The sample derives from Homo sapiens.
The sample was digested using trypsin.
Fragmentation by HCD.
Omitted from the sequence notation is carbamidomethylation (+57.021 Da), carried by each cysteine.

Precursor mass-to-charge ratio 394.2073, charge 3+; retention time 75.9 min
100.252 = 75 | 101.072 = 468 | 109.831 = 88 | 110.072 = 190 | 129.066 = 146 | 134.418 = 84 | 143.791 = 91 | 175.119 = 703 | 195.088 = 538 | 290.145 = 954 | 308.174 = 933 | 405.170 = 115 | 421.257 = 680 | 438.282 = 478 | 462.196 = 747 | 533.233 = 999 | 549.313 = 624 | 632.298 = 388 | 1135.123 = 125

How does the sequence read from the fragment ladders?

The neutral mass of the precursor (m/z 394.2073, 3+) is 1179.600 Da.

Reading from the C-terminal end, the y series starts at water plus a proton (19.018):
y1 175.119: +156.101 = R
y2 290.145: +115.026 = D
y3 405.170: +115.025 = D
y4 462.196: +57.026 = G
y5 533.233: +71.037 = A
y6 632.298: +99.065 = V
The whole peptide (MH+) lies 548.31 above the last y ion, matching a gap (residues unknown)

b ions in order from the N-terminus, measured from a proton (1.007):
b2 195.088: +194.081 = a gap consistent with G + H
b3 308.174: +113.086 = L/I
b4 421.257: +113.083 = L/I
b5 549.313: +128.056 = Q

Partial sequence: <gap 194.081>LLQVAGDDR. L = Leu or Ile.

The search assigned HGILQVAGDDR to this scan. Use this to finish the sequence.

194.081: HG, 194.080 by calculation
Peptide mass: 1179.600 Da (calculated).

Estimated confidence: 99%
Peak labels: 101.072 [imm(Q)], 110.072 [imm(H)], 129.066 [internal AG], 175.119 [y1], 195.088 [b2], 290.145 [y2], 308.174 [b3], 405.170 [y3], 421.257 [b4], 462.196 [y4], 533.233 [y5], 549.313 [b5], 632.298 [y6]